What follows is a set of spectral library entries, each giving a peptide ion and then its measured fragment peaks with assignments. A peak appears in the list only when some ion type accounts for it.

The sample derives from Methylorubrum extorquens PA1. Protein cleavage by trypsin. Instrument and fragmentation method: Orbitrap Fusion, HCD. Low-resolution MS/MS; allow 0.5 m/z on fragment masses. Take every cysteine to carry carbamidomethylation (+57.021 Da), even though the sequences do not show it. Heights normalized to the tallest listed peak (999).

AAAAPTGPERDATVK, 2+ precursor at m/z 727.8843
129.14  82 [y1-H2O]
130.13  91 [y1-NH3]
143.24  156 [b2]
147.10  230 [y1]
214.12  594 [b3]
246.19  83 [y2]
257.05  218 [a4]
285.18  216 [b4]
347.24  57 [y3]
418.29  189 [y4]
419.36  58 [y4 M+1]
585.79  999 [y11(2+)]
605.49  96 [b13(2+)]
621.46  309 [y12(2+)]
656.86  213 [y13(2+)]
692.46  59 [y14(2+)]
718.96  264 [precursor-H2O(2+)]
915.62  82 [y8]
972.57  115 [y9]
1037.51  138 [b11]
1073.61  72 [y10]
1108.61  57 [b12]
1153.68  73 [y11-NH3]
1170.61  821 [y11]
1171.70  356 [y11 M+1]
1209.61  129 [b13]
1210.73  69 [b13 M+1]
1308.74  172 [b14]
1309.74  89 [b14 M+1]
Estimated probability: 99%

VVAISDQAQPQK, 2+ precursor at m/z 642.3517
147.16  97 [y1]
171.16  988 [a2]
199.08  889 [b2]
270.16  999 [b3]
355.27  185 [a4 or y3-NH3]
372.17  924 [y3]
373.26  111 [y3 M+1]
383.11  93 [b4]
482.19  49 [y4-H2O]
483.26  53 [y4-NH3]
543.33  46 [y10(2+)]
571.38  109 [y5]
682.37  94 [y6-NH3]
699.47  96 [y6]
700.35  38 [y6 M+1]
814.57  138 [y7]
815.46  71 [y7 M+1]
901.47  804 [y8]
902.44  239 [y8 M+1]
1014.67  243 [y9]
1015.55  124 [y9 M+1]
1085.61  464 [y10]
1086.67  137 [y10 M+1]
Estimated probability: 99%

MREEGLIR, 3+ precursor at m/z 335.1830
157.10  114 [y1-H2O]
158.08  126 [y1-NH3]
175.12  693 [y1]
271.12  391 [b2-NH3 or y2-NH3]
288.14  999 [y2 or b2]
389.21  97 [a3]
401.22  167 [y3]
417.17  94 [b3]
436.92  252 [y7(2+)]
458.29  405 [y4]
459.34  106 [y4 M+1]
546.20  90 [b4]
585.33  77 [b5-H2O]
603.28  196 [b5]
604.33  85 [b5 M+1]
Estimated probability: 99%